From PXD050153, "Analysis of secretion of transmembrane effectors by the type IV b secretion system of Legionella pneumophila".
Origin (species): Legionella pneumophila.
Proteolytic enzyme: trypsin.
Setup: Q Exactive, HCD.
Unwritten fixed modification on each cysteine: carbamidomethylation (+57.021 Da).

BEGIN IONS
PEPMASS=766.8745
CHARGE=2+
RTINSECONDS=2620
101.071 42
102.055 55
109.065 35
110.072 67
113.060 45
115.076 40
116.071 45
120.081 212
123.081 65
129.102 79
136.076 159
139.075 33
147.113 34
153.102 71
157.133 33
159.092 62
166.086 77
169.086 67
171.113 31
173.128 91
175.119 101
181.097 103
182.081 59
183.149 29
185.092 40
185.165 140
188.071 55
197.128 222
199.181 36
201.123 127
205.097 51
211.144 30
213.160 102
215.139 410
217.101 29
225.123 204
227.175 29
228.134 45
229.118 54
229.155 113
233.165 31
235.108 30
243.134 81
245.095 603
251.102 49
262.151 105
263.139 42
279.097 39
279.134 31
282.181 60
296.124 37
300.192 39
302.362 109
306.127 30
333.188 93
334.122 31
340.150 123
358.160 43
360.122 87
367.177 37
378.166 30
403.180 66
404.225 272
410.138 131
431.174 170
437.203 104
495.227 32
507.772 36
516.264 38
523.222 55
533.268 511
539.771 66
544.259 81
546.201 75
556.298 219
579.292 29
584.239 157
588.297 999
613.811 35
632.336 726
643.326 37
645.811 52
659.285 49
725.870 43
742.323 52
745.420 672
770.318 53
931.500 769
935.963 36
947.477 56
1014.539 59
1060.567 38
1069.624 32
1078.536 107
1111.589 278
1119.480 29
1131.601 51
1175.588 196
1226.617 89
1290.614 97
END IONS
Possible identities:
1. EIDPM(ox)WLVEAASR (confidence 0.99)
Mods: oxidation on M5 | Monoisotopic mass: 1531.7341 Da | Mass error: +0.2 ppm | Explained intensity: 72% | Bonds covered: 11 of 12 | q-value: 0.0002 | Neutral mass: 1531.734 Da | Termini: one end was not made by the enzyme
Identified fragments: a1 at 102.055; immonium W at 159.092; y1 at 175.119; internal LV-CO at 185.165; internal ID-CO at 201.123; internal LV at 213.160; a2 at 215.139; internal PM(ox)-CO at 217.101; b2-H2O at 225.123; internal ID at 229.118; b2 at 243.134; internal PM(ox) at 245.095; y2 at 262.151; internal M(ox)W-CO at 306.127; y3 at 333.188; internal M(ox)W at 334.122; b3-H2O at 340.150; b3 at 358.160; internal DPM(ox) at 360.122; y4 at 404.225; internal PM(ox)W at 431.174; b4-H2O at 437.203; y9-CH4SO(2+) at 507.772; y5 at 533.268; y9(2+) at 539.771; internal PM(ox)WL at 544.259; internal DPM(ox)W at 546.201; y10-CH4SO(2+) at 556.298; y10-H2O(2+) at 579.292; b5-H2O at 584.239; y10(2+) at 588.297; y11-CH4SO(2+) at 613.811; y6 at 632.336; internal PM(ox)WLV at 643.326; y11(2+) at 645.811; y7 at 745.420; b6-H2O at 770.318; y8 at 931.500; y9-CH4SO at 1014.539; y9 at 1078.536; y10-CH4SO at 1111.589; y10 at 1175.588; y11-CH4SO at 1226.617; y11 at 1290.614